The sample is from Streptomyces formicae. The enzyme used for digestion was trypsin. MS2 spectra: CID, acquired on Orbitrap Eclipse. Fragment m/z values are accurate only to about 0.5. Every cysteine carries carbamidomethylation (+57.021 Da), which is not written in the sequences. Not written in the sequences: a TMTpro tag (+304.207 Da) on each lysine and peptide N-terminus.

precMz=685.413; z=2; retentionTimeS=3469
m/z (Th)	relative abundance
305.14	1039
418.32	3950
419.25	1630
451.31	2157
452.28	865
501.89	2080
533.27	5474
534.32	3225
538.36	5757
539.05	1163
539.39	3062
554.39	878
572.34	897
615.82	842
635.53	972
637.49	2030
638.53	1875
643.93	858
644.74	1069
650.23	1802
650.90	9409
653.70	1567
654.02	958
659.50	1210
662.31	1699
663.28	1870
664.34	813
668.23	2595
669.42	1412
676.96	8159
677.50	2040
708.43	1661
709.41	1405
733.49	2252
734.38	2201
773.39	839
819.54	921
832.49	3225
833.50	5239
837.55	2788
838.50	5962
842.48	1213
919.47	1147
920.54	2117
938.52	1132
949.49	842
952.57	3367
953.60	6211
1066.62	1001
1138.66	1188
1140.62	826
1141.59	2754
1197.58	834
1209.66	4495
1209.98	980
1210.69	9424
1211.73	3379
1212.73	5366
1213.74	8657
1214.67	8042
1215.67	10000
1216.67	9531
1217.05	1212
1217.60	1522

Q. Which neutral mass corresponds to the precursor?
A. It is 1368.811 Da, since (m/z − 1.00728) × 2 gives that value.

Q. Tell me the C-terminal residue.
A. K, lysine.

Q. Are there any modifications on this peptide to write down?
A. No reportable modification.

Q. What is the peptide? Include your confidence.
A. IDEAVSK [near certain]

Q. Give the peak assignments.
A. b1 418.32, y1 451.31, y1 M+1 452.28, b2 533.27, y2 538.36, y3 637.49, b3 662.31, y4 708.43, b4 733.49, y5-H2O 819.54, b5 832.49, y5 837.55, b6 919.47, y6 952.57

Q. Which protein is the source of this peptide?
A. Conserved membrane protein in copper uptake, YcnI (KY5_3980, A0A291QBQ3), residues 102 to 108.

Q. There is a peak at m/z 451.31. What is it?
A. m/z 451.31, ion y1, the last residue (K), charge 1+.

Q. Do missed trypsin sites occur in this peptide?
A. Missed sites: 0.